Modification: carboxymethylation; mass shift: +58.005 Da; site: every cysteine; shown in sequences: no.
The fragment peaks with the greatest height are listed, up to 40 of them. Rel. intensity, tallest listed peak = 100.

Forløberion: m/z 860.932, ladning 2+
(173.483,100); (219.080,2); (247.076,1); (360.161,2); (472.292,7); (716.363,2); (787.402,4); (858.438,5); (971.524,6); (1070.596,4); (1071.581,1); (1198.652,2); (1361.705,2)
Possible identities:
#1 DMIYQVLAAEDPSLR, probability 0.99
Modifications: none; Share of listed intensity explained: 25%; Backbone bonds with an ion: 9 of 14; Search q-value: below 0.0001; Stretches of unproven order: D1-M2, E10-D11, P12-R15
Fragment matches: 219.080 (a2), 247.076 (b2), 360.161 (b3), 472.292 (y4), 716.363 (y6), 787.402 (y7), 858.438 (y8), 971.524 (y9), 1070.596 (y10), 1198.652 (y11), 1361.705 (y12)

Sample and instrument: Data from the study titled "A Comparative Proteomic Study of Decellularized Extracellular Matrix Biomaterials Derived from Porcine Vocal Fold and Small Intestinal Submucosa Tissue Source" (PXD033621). The sample was obtained from Sus scrofa. The sample: material: vocal fold; treatment: native (not decellularized). Protein cleavage by trypsin. Tandem mass spectra were obtained on Orbitrap Fusion.